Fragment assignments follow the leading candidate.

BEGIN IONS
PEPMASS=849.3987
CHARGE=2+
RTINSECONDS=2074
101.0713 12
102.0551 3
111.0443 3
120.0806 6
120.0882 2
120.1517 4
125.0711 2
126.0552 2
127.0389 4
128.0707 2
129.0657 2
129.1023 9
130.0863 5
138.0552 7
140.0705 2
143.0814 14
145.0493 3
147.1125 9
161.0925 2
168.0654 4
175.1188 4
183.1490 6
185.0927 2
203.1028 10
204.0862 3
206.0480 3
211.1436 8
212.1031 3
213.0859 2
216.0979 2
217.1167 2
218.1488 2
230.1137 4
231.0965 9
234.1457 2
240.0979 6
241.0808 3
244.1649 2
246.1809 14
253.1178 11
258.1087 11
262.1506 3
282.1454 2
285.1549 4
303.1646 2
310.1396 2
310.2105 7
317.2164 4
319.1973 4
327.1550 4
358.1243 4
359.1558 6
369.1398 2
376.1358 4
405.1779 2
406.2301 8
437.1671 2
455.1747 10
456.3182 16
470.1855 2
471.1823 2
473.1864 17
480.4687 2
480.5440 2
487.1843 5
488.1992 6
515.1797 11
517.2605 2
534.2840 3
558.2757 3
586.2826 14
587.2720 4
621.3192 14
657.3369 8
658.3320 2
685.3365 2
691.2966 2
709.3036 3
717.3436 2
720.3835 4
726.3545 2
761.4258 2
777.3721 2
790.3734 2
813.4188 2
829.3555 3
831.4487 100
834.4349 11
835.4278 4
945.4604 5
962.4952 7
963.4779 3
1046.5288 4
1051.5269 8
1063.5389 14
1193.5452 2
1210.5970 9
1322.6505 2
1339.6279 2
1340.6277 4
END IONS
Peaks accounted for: 147.11 -> y1, 218.15 -> y2, 319.20 -> y3, 406.23 -> y4, 534.28 -> y5, 621.32 -> y6, 720.38 -> y7, 834.43 -> y8, 962.50 -> y9, 1063.54 -> y10, 1210.60 -> y11, 1339.63 -> y12, 231.10 -> b2, 359.16 -> b3, 488.20 -> b4, 129.10 -> y1-H2O, 130.09 -> y1-NH3, 517.26 -> y5-NH3, 945.46 -> y9-NH3, 1046.53 -> y10-NH3, 790.37 -> y14-NH3²⁺, 213.09 -> b2-H2O, 470.19 -> b4-H2O, 203.10 -> a2, 405.18 -> int. QEF, 101.07 -> immonium Q, 102.06 -> immonium E, 120.08 -> immonium F
Shortlist:
* TEQEFTQNVSQSTAK, 0.99
Modified residues: none
Molecular formula: C70H112N20O29
Precursor error: -4.5 ppm
Matched intensity: 29%
Bond coverage: 13 of 14
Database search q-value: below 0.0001
From protein: Eukaryotic translation initiation factor 4G1, isoform B (eIF4G1, A8DZ29)
Neutral mass: 1696.783 Da

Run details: The sample was sourced from Drosophila melanogaster. The sample was digested using trypsin. Fragmentation was carried out by HCD, with Q Exactive as the instrument.